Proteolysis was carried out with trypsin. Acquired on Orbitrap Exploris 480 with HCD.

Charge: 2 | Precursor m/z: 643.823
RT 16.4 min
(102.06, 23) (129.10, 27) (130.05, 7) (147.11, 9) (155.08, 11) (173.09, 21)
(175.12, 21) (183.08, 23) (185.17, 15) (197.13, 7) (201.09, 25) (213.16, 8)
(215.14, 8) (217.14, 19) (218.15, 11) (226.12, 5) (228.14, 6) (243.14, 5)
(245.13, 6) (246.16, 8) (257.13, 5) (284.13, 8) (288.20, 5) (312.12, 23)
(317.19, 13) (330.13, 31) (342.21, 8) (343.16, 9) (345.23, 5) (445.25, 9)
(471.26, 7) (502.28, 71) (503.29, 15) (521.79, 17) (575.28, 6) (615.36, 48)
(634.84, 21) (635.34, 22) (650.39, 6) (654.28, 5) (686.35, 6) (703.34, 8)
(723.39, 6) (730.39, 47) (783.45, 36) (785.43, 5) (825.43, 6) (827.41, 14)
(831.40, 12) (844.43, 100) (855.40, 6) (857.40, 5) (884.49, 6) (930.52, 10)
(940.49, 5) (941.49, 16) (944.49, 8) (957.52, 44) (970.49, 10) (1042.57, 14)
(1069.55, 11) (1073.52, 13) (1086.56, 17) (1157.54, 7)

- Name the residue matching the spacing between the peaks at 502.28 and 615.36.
  Observed 113.08, residue mass 113.08, matched to leucine or isoleucine (L/I).

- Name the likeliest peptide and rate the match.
  * EAELNDLGQAAR [99%]

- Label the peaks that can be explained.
  y1 +R at 175.12; y2 +A at 246.16; y3 +A at 317.19; y4 +Q at 445.25; y5 +G at 502.28; y6 +L at 615.36; y7 +D at 730.39; y8 +N at 844.43; y9 +L at 957.52; y10 +E at 1086.56; b2 +EA at 201.09; b3 +E at 330.13; y8-NH3 at 827.41; y9-NH3 at 940.49; b2-H2O at 183.08; b3-H2O at 312.12; b6-H2O at 654.28; a1 at 102.06; a2 at 173.09; int EL-CO at 215.14; int LN at 228.14; int EL at 243.14; int GQA at 257.13; int LND at 343.16
Looks chimeric with: LVELQQAEAER, charge 2, m/z 643.35; its peaks: b2 at 213.16; b3 at 342.21; y5 at 575.28; y6 at 703.34; y7 at 831.40; y8 at 944.49